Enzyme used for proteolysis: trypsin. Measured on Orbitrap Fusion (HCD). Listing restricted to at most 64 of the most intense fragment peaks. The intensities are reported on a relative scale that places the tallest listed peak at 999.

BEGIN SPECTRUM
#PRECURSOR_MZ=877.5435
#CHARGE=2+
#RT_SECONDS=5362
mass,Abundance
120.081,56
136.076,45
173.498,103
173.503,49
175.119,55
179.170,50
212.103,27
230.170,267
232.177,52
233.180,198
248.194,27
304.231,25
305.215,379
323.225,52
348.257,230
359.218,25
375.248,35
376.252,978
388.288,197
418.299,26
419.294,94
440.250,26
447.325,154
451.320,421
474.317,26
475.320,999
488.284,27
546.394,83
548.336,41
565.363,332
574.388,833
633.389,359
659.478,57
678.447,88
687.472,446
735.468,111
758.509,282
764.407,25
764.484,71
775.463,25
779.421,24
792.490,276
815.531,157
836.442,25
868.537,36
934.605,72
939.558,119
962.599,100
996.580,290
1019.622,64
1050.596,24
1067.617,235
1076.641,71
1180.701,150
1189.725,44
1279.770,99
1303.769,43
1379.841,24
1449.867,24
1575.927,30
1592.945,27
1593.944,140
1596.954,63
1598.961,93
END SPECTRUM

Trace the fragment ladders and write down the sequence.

The neutral mass calculated from the precursor m/z 877.5435 and charge 2+ is 1753.072 Da.

y series (read from the C-terminus; start 19.018, water plus a proton):
y1 451.320: +432.302 = K(+304.21)
y2 565.363: +114.043 = N
y3 678.447: +113.084 = L/I
y4 735.468: +57.021 = G
y5 792.490: +57.022 = G
y6 939.558: +147.068 = F
y7 996.580: +57.022 = G
y8 1067.617: +71.037 = A
y9 1180.701: +113.084 = L/I
y10 1279.770: +99.069 = V
Step from the final y ion to the whole peptide (MH+): 474.31 = maybe A + V, or G + L/I, after taking off the terminal +304.21; order not shown

b fragments, read from the N-terminus, starting with one proton (1.007):
b1 376.252: +375.245 = A with the terminal +304.21
b2 475.320: +99.068 = V
b3 574.388: +99.068 = V
b4 687.472: +113.084 = L/I
b5 758.509: +71.037 = A
b6 815.531: +57.022 = G
b7 962.599: +147.068 = F
b8 1019.622: +57.023 = G
b9 1076.641: +57.019 = G
b10 1189.725: +113.084 = L/I
b11 1303.769: +114.044 = N
Gap from the last b ion to MH+ - H2O: 432.30 = K(+304.21)

(tmtpro)-AVVLAGFGGLNK(tmtpro) is the matched peptide, and its calculated mass is 1753.075 Da. Caveat: nothing in these steps tells L from I.

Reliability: 99%
What each peak is: 451.320 (y1) | 565.363 (y2) | 678.447 (y3) | 735.468 (y4) | 792.490 (y5) | 939.558 (y6) | 996.580 (y7) | 1067.617 (y8) | 1180.701 (y9) | 1279.770 (y10) | 376.252 (b1) | 475.320 (b2) | 574.388 (b3) | 687.472 (b4) | 758.509 (b5) | 815.531 (b6) | 962.599 (b7) | 1019.622 (b8) | 1076.641 (b9) | 1189.725 (b10) | 1303.769 (b11) | 548.336 (y2-NH3) | 775.463 (y5-NH3) | 1050.596 (y8-NH3) | 348.257 (a1) | 447.325 (a2) | 546.394 (a3) | 659.478 (a4) | 934.605 (a7) | 868.537 (p-H2O++) | 120.081 (imm F) | 305.215 (cleaved tag)